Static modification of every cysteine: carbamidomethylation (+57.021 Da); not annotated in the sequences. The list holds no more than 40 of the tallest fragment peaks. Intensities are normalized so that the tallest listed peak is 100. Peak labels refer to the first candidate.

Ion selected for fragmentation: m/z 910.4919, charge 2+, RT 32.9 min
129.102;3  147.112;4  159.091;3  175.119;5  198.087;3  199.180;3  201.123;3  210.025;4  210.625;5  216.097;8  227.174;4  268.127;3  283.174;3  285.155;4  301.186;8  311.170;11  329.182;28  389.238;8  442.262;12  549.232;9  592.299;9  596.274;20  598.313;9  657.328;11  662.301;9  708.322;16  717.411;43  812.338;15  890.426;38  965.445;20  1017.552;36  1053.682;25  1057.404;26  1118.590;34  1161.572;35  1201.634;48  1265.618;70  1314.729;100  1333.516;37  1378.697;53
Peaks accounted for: [(1314.729, "y13-CH4SO"), (1201.634, "y12-CH4SO"), (717.411, "y7"), (1017.552, "y10"), (1118.590, "y11"), (329.182, "b3"), (442.262, "b4"), (311.170, "b3-H2O"), (301.186, "a3"), (216.097, "b2"), (389.238, "y3"), (147.112, "y1"), (129.102, "y1-H2O"), (198.087, "b2-H2O")]
Ranking:
- NTLIIM(ox)TSNVGATVIEK - 99%
Modified residues: oxidation on M6 | Theoretical neutral mass: 1818.9761 Da | Mass error: -3.8 ppm | Source protein: Clp R domain-containing protein (PPAR00522_LOCUS14104, A0A7S0V3A7) | Residues: 694-710 | Neutral mass: 1818.969 Da

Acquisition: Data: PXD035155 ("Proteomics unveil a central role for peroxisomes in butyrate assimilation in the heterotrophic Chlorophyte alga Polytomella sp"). The biological material was derived from Polytomella sp. SAG 198.80. Conditions of this sample: strain: SAG 198.80; material: cells; medium: HBP medium with butyrate (1 gC/L); time: exponential growth phase. Enzyme: trypsin. The measurements were made on Q Exactive HF.